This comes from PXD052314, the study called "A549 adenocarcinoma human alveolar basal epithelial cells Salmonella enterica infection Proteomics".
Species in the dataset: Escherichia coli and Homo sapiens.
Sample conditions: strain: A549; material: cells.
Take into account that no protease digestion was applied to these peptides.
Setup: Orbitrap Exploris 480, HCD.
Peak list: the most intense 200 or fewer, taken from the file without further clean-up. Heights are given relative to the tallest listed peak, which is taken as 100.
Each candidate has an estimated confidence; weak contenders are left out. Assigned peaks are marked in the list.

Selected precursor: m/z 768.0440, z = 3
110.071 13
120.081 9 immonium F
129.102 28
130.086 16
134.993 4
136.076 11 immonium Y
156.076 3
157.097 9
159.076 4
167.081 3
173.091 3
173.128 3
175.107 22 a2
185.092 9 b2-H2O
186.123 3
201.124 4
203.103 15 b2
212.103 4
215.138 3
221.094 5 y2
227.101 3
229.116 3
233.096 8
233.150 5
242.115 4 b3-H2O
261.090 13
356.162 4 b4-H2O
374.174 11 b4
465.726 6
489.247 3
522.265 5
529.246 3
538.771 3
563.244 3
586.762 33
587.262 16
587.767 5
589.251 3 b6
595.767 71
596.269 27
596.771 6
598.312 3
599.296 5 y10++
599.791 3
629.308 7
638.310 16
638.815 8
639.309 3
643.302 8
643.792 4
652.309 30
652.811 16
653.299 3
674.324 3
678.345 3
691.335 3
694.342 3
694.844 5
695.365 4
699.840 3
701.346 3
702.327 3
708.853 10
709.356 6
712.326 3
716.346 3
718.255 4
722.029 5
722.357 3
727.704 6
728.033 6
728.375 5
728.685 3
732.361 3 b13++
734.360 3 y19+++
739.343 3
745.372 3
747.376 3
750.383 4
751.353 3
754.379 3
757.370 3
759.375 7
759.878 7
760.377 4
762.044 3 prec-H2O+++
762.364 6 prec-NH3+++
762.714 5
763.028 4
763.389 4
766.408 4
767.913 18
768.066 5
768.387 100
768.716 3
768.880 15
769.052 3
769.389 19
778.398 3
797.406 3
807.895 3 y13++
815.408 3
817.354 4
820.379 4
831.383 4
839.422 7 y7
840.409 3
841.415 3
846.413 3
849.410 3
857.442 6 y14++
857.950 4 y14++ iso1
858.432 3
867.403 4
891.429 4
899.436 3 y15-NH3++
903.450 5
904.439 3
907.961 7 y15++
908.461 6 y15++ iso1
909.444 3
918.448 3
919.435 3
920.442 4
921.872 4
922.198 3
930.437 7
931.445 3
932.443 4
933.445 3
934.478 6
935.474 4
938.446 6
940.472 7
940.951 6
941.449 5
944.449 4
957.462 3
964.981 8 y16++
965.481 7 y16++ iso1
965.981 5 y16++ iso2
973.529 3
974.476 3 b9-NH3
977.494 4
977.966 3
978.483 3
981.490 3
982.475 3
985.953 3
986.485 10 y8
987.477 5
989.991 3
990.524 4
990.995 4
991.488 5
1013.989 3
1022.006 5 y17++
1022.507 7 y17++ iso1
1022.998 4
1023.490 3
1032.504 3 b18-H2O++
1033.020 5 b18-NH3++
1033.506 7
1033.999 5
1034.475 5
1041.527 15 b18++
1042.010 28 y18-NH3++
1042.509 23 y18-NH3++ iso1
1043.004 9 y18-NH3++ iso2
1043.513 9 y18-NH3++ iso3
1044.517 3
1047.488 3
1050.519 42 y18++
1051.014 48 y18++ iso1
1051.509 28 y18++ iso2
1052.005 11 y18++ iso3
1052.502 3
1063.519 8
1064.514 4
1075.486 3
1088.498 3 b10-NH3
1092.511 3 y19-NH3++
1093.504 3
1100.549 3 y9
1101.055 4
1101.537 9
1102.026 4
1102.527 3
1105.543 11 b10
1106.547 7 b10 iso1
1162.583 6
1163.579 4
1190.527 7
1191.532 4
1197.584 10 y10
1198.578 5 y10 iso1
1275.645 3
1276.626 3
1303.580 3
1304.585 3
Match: TTGNNTVRFNPNFYRNGKVC
Reliability: 0.99
Modifications: none | Calculated monoisotopic mass: 2301.1073 Da | Mass error: +1.3 ppm | Matched intensity: 32% | Protein: Ubiquitin-conjugating enzyme E2 Z (UBE2Z, Q9H832) | Location: 169-188 | Species: Homo sapiens | Observed mass: 2301.110 Da | Order not fixed by the main ion series: R8-N10, Y14-K18, V19-C20